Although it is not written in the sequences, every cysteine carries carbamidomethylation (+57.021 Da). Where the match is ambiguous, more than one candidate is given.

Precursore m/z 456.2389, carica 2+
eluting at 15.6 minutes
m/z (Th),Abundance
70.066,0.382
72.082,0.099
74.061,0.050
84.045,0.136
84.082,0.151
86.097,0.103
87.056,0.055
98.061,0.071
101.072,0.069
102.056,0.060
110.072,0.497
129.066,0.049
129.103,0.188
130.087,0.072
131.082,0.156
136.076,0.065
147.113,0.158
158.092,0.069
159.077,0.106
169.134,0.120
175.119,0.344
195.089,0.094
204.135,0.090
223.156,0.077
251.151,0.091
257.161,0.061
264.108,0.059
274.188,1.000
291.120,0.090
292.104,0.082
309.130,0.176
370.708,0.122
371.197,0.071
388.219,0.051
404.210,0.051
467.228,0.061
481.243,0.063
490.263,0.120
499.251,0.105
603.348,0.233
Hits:
1. NGHLTDVR | near certain, 99%
Modifications: none | Monoisotopic mass: 910.4621 Da | Precursor mass error: +1.3 ppm | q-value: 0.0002 | Source protein: NADH dehydrogenase [ubiquinone] 1 alpha subcomplex subunit 6 (nuo-3, O18236) | Location: 73-80 | Protein's organism: Caenorhabditis elegans | Neutral mass: 910.463 Da | Order taken from the database: N1-G2, T5-D6
Interpreted peaks:
  72.082 V immonium
  74.061 T immonium
  86.097 L/I immonium
  87.056 a1
  110.072 H immonium
  158.092 y1-NH3
  175.119 y1
  195.089 internal-GH
  223.156 internal-HL-CO
  251.151 internal-HL
  257.161 y2-NH3
  274.188 y2
  291.120 b3-H2O
  292.104 b3-NH3
  309.130 b3
  370.708 y6 2+
  467.228 internal-HLTD
  490.263 y4
  603.348 y5

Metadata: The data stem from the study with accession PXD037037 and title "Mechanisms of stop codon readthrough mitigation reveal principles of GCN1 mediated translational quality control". Species listed for the study: Caenorhabditis elegans and Homo sapiens. The enzyme used for digestion was trypsin. The peptide ions were fragmented by HCD; the mass spectrometer was Q Exactive HF.